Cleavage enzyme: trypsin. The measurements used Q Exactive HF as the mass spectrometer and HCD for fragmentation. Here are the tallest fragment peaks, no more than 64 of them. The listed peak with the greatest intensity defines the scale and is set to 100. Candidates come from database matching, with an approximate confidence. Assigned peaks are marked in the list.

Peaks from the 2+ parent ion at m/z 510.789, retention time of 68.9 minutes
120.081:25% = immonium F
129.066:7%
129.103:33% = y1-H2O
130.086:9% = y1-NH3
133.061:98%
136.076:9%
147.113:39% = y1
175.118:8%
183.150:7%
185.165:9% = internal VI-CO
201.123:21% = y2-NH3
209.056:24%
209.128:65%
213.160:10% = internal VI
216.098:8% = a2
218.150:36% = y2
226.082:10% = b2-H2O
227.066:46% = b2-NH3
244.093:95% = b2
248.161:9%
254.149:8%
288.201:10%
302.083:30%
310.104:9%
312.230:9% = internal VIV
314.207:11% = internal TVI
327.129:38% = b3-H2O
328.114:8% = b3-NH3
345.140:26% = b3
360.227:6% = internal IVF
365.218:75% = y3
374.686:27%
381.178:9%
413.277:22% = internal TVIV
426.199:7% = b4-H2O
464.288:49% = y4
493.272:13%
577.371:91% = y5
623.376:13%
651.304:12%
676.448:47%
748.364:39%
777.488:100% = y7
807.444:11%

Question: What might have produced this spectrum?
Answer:
1. DQTVIVFAK (99%)

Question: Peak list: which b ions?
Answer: b2 and b3.

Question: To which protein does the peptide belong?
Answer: Large ribosomal subunit protein uL1 (rplA, A0A3S6QSG1, Liquorilactobacillus hordei), residues 72 to 80.